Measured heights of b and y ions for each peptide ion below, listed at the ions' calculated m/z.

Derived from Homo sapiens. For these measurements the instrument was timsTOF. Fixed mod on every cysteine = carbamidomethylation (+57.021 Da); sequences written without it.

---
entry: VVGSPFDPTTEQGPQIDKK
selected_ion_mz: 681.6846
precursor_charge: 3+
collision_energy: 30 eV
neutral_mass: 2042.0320
mz: [256.1656,275.2078,343.1976,390.2347,671.3541,702.3457,728.4301,728.8676,785.4516,802.4017,850.9282,894.4442,900.4462,913.5101,922.9549,972.4891,1042.5527,1341.7009]
I: [46,50,67,7,77,44,55,72,64,62,80,69,54,19,100,78,36,17]
label: ["b3","y2","b4","y3","y12 2+","b7","y6","y13 2+","y7","y14 2+","y15 2+","y16 2+","b9","y8","y17 2+","y18 2+","y9","y12"]

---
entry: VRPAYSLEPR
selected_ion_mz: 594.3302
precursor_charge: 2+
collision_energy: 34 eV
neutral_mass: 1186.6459
mz: [272.1717,601.3304,674.3621,764.3937,787.4461,835.4308,916.4887,932.4836]
I: [51,43,54,37,63,67,95,100]
label: ["y2","y5","b6","y6","b7","y7","b8","y8"]

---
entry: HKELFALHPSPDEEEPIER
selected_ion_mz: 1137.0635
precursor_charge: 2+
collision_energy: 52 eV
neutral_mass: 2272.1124
mz: [655.3562,726.3933,772.3835,839.4774,976.5363,1200.5378,1297.5907,1618.7708]
I: [35,100,90,98,35,86,76,19]
label: ["b5","b6","y6","b7","b8","y10","y11","y14"]

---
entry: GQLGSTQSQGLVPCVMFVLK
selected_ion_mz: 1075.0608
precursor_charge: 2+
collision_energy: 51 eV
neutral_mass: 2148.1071
mz: [506.3337,544.2726,637.3742,896.4733,993.5260,1092.5945,1156.5957,1205.6785]
I: [92,76,100,63,83,72,70,68]
label: ["y4","b6","y5","y7","y8","y9","b12","y10"]

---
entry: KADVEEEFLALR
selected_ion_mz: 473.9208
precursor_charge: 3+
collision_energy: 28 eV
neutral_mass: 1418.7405
mz: [288.2030,359.2401,414.2347,472.3242,543.2773,619.3926,672.3199,748.4352,801.3625,877.4778,948.4309]
I: [43,100,54,65,50,50,47,55,43,37,46]
label: ["y2","y3","b4","y4","b5","y5","b6","y6","b7","y7","b8"]

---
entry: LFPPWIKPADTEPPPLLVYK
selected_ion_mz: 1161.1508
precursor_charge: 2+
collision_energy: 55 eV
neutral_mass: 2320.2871
mz: [310.1761,409.2445,522.3286,754.4286,829.5182,926.5710,1156.6613,1439.7781]
I: [87,100,69,100,52,67,46,45]
label: ["y2","y3","y4","b6","y7","y8","y10","y13"]

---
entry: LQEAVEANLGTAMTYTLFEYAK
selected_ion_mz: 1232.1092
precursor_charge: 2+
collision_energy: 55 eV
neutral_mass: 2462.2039
mz: [371.1925,442.2296,657.3243,670.3406,770.4083,871.4560,968.5048]
I: [66,100,67,43,37,38,49]
label: ["b3","b4","y5","b6","y6","y7","b9"]